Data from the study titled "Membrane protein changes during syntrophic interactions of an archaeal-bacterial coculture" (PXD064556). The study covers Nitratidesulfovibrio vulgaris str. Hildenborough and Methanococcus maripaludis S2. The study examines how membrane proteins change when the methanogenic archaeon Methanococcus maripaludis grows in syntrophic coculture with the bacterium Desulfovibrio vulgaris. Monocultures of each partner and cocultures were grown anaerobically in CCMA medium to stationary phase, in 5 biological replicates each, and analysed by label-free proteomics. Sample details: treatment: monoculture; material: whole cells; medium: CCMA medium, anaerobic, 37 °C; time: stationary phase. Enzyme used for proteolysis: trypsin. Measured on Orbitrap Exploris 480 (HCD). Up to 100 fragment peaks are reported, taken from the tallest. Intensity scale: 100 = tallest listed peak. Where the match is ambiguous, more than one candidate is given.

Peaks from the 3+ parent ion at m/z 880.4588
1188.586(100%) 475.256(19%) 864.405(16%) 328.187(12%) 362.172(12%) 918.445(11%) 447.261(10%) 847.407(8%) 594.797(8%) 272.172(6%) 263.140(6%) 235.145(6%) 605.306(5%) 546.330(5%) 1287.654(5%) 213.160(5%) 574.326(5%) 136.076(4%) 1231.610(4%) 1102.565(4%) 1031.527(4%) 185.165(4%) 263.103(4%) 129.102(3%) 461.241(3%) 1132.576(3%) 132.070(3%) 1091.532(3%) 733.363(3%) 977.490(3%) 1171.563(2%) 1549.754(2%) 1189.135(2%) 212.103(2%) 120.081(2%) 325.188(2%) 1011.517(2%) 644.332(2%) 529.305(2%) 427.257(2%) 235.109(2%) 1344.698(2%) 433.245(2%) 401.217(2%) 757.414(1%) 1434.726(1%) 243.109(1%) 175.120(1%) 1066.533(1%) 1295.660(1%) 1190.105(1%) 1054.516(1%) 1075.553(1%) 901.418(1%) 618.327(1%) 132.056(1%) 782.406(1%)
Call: VYLNQYASDKLIEAIANQGFEPR
Assignment confidence: confident
Could also be: n/a
Mods: none
Calculated monoisotopic mass: 2638.3391 Da
Precursor error: +5.9 ppm
From protein: NYN domain-containing protein (MMP1050, Q6LYE1)
Taxon: Methanococcus maripaludis
Order not fixed by the main ion series: V1-Y2, Y6-L11, G19-F20
Ions assigned:
mz,ion
918.445,y8
847.407,y7
272.172,y2
263.140,b2
235.145,a2
605.306,y5
136.076,imm Y
1231.610,y11
1102.565,y10
1031.527,y9
1132.576,y20++
733.363,y6
120.081,imm F
1011.517,y18++
427.257,internal-LIEA
1344.698,y12
401.217,y3
175.120,y1
1066.533,y19-H2O++
1295.660,b11
1075.553,y19++
901.418,y8-NH3
618.327,b5
Probable co-eluting peptide: LVDFVPNLPMNEAFR (2+, m/z 881.46): b2 213.160, b3 328.187, b4 475.256, b5 574.326, y7 864.405, y8 977.490, y9 1091.532, y10 1188.586, y11 1287.654, y12 1434.726, y13 1549.754